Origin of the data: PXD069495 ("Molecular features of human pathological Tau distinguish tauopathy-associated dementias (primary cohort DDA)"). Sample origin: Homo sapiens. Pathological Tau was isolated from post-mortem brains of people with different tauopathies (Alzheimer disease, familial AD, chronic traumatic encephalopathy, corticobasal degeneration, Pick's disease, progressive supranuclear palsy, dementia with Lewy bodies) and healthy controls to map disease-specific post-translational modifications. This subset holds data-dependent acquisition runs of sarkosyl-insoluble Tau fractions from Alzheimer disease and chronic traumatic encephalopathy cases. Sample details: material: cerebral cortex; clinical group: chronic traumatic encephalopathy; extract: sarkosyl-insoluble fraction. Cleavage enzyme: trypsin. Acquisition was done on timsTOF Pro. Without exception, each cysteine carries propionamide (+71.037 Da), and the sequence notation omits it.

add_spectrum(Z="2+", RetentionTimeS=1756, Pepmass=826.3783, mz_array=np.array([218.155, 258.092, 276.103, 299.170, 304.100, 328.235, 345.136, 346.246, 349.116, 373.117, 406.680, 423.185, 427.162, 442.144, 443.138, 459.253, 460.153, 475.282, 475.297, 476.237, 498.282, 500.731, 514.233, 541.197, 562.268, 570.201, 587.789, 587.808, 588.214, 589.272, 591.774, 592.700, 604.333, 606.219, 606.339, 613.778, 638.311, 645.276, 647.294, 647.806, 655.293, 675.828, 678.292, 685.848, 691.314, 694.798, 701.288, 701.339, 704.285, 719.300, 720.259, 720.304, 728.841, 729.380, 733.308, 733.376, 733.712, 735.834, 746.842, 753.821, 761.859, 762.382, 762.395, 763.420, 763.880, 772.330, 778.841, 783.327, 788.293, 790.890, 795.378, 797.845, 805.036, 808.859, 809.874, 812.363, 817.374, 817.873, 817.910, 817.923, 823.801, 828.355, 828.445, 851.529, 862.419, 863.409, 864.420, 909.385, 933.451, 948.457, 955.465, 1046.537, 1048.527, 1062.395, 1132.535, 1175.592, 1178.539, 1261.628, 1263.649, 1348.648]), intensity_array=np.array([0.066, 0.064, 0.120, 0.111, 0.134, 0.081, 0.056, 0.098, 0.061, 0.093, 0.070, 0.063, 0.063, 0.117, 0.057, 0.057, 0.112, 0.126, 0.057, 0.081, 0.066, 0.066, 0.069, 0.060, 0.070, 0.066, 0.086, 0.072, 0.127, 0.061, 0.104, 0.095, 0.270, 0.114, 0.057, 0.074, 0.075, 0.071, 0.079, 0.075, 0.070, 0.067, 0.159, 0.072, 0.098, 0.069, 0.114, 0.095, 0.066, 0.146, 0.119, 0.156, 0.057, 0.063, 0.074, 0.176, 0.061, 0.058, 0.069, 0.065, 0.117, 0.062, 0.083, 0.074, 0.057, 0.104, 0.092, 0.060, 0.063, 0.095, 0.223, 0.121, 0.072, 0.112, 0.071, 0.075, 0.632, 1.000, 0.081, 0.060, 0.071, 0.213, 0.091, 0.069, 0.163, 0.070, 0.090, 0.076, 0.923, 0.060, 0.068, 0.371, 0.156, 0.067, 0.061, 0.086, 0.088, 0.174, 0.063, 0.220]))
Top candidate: ECSSQLAEEEEKAK [confident]
Chemical formula: C66H110N18O29S
Monoisotopic mass: 1650.7407 Da
Backbone bonds with an ion: 11 of 13
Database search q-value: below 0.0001
Taxon: Homo sapiens
Observed mass: 1650.742 Da
Residues the ladder does not order: K12-K14
Peak assignments: {"276.103": "a2", "304.100": "b2", "328.235": "y3-18", "346.246": "y3", "349.116": "internal-CSS", "373.117": "b3-18", "460.153": "b4-18", "475.282": "y4", "587.808": "y10(2+)", "588.214": "b5-18", "604.333": "y5", "606.219": "b5", "691.314": "a6", "701.288": "b6-18", "719.300": "b6", "733.376": "y6", "761.859": "y13(2+)", "772.330": "b7-18", "817.374": "parent-18(2+)", "817.873": "parent-17(2+)", "862.419": "y7", "933.451": "y8", "1046.537": "y9", "1261.628": "y11", "1348.648": "y12"}